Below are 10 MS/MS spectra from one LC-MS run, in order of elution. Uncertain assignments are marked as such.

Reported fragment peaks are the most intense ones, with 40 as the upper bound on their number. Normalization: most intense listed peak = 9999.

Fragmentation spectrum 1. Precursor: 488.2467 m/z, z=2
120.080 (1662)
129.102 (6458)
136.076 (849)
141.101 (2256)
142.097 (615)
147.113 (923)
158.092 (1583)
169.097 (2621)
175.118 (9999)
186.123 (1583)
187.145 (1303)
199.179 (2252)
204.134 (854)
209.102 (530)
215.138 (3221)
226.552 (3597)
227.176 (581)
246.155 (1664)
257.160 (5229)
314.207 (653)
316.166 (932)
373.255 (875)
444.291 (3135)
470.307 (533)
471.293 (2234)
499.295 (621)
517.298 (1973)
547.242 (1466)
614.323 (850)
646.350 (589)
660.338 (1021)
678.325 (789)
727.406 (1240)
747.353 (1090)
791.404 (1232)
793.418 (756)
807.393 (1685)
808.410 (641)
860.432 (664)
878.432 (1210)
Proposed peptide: PAFINGGDGK, very high, 99%
Mods: none
Theoretical neutral mass: 974.4821 Da
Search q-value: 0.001
Neutral mass: 974.479 Da
Peaks accounted for:
mz,ion
120.080,imm F
129.102,y1-H2O
141.101,a2
147.113,y1
169.097,b2
186.123,y2-H2O
204.134,y2
316.166,b3
547.242,y6
660.338,y7
807.393,y8
860.432,y9-H2O
878.432,y9

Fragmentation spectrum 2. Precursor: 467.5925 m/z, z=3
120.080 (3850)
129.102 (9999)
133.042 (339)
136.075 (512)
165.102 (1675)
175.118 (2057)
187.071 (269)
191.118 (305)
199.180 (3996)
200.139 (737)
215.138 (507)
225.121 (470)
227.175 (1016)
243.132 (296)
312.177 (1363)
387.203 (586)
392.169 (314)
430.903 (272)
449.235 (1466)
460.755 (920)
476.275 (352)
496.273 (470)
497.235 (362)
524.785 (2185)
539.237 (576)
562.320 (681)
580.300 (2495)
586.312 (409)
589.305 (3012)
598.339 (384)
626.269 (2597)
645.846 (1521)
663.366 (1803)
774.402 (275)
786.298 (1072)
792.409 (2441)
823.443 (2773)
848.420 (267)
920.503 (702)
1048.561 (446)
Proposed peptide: TKGYKPQFYIR, moderate, 70%
Neutral mass: 1399.756 Da
Peaks accounted for:
mz,ion
120.080,imm F
136.075,imm Y
175.118,y1
476.275,y7^2
586.312,y9^2
598.339,y4
823.443,y6

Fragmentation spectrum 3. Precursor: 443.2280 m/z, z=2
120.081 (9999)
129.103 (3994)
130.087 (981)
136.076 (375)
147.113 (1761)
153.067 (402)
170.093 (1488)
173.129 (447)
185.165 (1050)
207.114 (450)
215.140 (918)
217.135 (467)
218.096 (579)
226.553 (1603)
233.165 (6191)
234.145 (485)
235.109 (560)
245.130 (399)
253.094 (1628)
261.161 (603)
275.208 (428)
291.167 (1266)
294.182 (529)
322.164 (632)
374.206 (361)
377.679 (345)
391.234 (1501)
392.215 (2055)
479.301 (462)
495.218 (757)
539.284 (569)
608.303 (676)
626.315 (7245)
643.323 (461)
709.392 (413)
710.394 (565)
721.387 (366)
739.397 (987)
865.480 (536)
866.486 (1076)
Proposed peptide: LEHDPFK, high, 95%
Mods: none
Theoretical neutral mass: 884.4392 Da
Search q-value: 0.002
Neutral mass: 884.441 Da
Peaks accounted for:
mz,ion
120.081,imm F
129.103,y1-H2O
130.087,y1-NH3
147.113,y1
215.140,a2
294.182,y2
322.164,y5^2
374.206,y3-NH3
377.679,y6-H2O^2
391.234,y3
495.218,b4
643.323,y5

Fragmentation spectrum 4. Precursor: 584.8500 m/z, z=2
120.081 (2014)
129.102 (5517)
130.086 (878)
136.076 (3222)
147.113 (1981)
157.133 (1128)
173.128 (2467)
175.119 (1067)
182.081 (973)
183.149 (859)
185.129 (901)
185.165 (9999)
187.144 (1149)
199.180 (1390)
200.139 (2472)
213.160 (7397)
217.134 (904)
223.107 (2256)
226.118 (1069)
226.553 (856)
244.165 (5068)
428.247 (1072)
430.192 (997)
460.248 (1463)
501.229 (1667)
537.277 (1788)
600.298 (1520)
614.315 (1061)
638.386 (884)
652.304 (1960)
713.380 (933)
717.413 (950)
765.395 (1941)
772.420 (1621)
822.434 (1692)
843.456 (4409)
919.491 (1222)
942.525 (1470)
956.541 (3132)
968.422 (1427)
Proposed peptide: VLIANSN[+0.9840]LVPK, low, 60%; else VLIAN[+0.9840]SNLVPK, low, 40%
These differ only in where the modification sits.
Neutral mass: 1167.685 Da
Peaks accounted for, taking the likeliest candidate:
mz,ion
129.102,y1-H2O
130.086,y1-NH3
147.113,y1
157.133,int IA-CO
185.129,int IA
185.165,a2
213.160,b2
244.165,y2
430.192,int NSN[+0.9840]L
713.380,b7
772.420,y7
843.456,y8
956.541,y9

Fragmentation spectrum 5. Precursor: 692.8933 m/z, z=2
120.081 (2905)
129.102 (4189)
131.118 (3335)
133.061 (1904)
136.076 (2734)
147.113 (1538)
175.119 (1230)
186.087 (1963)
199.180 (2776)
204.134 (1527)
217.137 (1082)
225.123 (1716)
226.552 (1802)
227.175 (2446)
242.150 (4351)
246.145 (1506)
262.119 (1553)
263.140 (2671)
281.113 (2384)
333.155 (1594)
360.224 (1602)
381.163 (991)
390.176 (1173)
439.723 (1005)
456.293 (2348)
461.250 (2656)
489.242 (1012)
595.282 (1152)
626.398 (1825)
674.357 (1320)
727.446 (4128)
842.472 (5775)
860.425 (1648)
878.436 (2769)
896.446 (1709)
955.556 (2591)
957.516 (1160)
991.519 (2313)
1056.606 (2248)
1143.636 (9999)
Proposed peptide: IQSTIDTGLPAIR, low, 50%; else IQSTIDTGLPALR, low, 50%
I/L variants: identical fragment masses.
Neutral mass: 1383.772 Da
Peaks accounted for, taking the likeliest candidate:
mz,ion
175.119,y1
225.123,b2-NH3
242.150,b2
456.293,y4
626.398,y6
727.446,y7
842.472,y8
955.556,y9
1056.606,y10
1143.636,y11

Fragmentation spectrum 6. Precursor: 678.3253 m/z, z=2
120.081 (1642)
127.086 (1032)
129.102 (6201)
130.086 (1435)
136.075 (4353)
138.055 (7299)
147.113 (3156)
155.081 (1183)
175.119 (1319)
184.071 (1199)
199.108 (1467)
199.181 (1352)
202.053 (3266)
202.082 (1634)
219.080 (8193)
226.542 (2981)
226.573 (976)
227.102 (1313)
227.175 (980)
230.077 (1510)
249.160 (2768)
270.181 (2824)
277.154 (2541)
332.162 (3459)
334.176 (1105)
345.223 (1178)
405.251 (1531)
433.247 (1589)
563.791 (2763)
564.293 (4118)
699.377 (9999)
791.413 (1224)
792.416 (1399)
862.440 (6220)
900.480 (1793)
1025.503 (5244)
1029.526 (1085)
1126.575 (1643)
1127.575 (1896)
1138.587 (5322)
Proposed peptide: NDPESFKEYVK, moderate, 80%
Neutral mass: 1354.636 Da
Peaks accounted for:
mz,ion
120.081,imm F
129.102,y1-H2O
130.086,y1-NH3
136.075,imm Y
147.113,y1
202.082,a2
230.077,b2
563.791,y9^2
900.480,y7
1029.526,y8
1126.575,y9
1127.575,y9 M+1

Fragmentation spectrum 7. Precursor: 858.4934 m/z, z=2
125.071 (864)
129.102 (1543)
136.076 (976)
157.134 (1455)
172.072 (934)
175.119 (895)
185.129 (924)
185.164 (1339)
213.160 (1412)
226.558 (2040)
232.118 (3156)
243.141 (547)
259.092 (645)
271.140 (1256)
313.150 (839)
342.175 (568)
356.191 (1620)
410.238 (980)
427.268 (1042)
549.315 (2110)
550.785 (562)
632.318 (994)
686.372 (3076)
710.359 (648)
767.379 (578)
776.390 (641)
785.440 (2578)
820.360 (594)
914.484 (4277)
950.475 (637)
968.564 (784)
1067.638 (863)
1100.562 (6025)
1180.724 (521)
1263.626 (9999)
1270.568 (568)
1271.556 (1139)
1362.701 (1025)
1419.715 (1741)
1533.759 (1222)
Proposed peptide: VILTNLKGEVLETTVS, moderate, 65%
Neutral mass: 1714.972 Da
Peaks accounted for:
mz,ion
185.164,a2
213.160,b2
968.564,b9
1067.638,b10
1180.724,b11

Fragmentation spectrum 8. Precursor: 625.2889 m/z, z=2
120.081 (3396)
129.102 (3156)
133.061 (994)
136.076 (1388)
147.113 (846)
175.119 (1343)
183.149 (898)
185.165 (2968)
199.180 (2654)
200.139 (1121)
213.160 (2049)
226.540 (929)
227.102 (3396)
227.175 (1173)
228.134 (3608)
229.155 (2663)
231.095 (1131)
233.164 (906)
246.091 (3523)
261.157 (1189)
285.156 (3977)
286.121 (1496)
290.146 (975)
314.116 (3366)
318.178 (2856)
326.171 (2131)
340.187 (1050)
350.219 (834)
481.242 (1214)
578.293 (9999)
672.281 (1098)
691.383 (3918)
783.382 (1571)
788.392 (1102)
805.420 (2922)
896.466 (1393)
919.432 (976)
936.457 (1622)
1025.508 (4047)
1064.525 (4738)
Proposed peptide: C[+39.9949]AVMNLPYGGGK, moderate, 70%
Neutral mass: 1248.563 Da
Peaks accounted for:
mz,ion
129.102,y1-H2O
136.076,imm Y
147.113,y1
261.157,y3
286.121,a3
314.116,b3
318.178,y4
481.242,y5
578.293,y6
672.281,b6
691.383,y7
788.392,y8-NH3
805.420,y8
919.432,y9-NH3
936.457,y9

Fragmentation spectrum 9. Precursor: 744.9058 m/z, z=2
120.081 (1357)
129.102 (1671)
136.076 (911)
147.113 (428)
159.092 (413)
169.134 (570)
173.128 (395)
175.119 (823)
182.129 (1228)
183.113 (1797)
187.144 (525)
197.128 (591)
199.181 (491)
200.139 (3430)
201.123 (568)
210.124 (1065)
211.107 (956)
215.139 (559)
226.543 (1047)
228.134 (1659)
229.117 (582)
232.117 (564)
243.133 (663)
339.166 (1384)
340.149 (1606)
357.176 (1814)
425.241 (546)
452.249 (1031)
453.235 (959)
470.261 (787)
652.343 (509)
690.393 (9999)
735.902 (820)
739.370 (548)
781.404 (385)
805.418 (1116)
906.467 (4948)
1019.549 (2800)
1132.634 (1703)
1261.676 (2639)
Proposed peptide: QVELITDPAFLSR, very high, 99%
Mods: none
Theoretical neutral mass: 1487.7984 Da
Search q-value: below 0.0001
Neutral mass: 1487.797 Da
Peaks accounted for:
mz,ion
120.081,imm F
173.128,int LS-CO
175.119,y1
183.113,int LS-H2O
187.144,int IT-CO
197.128,int IT-H2O
200.139,a2
201.123,int LS
210.124,b2-H2O
211.107,b2-NH3
215.139,int IT
228.134,b2
229.117,int VE
243.133,int EL
339.166,b3-H2O
340.149,b3-NH3
357.176,b3
452.249,b4-H2O
453.235,b4-NH3
470.261,b4
690.393,y6
735.902,prec-H2O^2
781.404,b7-H2O
805.418,y7
906.467,y8
1019.549,y9
1132.634,y10
1261.676,y11

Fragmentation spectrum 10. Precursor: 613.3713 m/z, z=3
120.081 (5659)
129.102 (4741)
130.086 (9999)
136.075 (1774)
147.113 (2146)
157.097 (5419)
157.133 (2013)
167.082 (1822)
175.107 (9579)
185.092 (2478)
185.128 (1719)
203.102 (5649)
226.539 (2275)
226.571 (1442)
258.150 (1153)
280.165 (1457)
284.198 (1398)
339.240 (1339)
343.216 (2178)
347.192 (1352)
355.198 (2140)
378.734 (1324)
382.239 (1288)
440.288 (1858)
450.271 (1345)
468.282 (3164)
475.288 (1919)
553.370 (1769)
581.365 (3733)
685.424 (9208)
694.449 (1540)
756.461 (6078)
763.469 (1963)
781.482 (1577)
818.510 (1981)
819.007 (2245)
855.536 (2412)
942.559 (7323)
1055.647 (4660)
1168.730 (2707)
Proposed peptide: TTPSLGLLLSVAPIKAEK, very high, 99%
Mods: none
Theoretical neutral mass: 1837.0925 Da
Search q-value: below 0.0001
Neutral mass: 1837.092 Da
Peaks accounted for:
mz,ion
129.102,y1-H2O
130.086,y1-NH3
147.113,y1
175.107,a2
185.092,b2-H2O
203.102,b2
284.198,int LGL
339.240,int PIK
343.216,y6^2
347.192,y3
355.198,int PSLG
378.734,y7^2
468.282,int PSLGL
475.288,y4
581.365,int PSLGLL
685.424,y6
756.461,y7
818.510,y16^2
819.007,y16^2 M+1
855.536,y8
942.559,y9
1055.647,y10
1168.730,y11

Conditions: In terms of species, the sample is from Fervidobacterium pennivorans DSM 9078. Experimental condition: strain: DSM 9078; genome: CP003260. Digestion protease: trypsin. Acquired on Orbitrap Exploris 480.